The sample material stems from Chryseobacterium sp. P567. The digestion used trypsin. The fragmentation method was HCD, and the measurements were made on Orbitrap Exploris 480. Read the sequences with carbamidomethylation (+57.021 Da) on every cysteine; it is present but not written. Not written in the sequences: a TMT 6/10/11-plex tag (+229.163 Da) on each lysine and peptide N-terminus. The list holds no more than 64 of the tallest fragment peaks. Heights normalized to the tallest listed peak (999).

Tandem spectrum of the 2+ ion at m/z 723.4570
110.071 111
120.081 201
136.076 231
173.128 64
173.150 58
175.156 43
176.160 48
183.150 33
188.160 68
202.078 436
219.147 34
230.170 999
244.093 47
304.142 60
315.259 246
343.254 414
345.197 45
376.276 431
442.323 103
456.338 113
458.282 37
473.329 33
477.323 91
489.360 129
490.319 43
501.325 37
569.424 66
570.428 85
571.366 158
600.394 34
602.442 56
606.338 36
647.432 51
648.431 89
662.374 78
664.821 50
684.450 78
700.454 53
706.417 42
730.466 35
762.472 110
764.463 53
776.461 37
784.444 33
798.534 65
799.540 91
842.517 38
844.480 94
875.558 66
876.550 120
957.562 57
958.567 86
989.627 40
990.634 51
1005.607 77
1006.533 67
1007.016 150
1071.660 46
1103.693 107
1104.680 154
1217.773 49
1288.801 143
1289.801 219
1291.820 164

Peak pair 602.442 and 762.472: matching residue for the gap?
Difference 160.030, in line with cysteine (C) with carbamidomethylation (residue mass 160.031).

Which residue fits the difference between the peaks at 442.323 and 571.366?
The observed gap, 129.043, agrees with the residue mass of glutamate (E), 129.043.

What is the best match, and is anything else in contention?
IVEICILK
ID confidence: 90%
Other candidates: -

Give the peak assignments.
376.276 y1 | 489.360 y2 | 602.442 y3 | 762.472 y4 | 875.558 y5 | 343.254 b1 | 442.323 b2 | 571.366 b3 | 684.450 b4 | 844.480 b5 | 957.562 b6 | 315.259 a1 | 230.170 cleaved tag

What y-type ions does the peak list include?
y1, y2, y3, y4 and y5.

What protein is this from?
3'-5' exonuclease (EG352_10825, A0A4U8VLL5, Chryseobacterium indologenes), residues 26 to 33; it is shared, with other genes numbering 5.

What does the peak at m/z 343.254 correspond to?
For m/z 343.254, the assignment is b1: the first residue (I), charge 1+.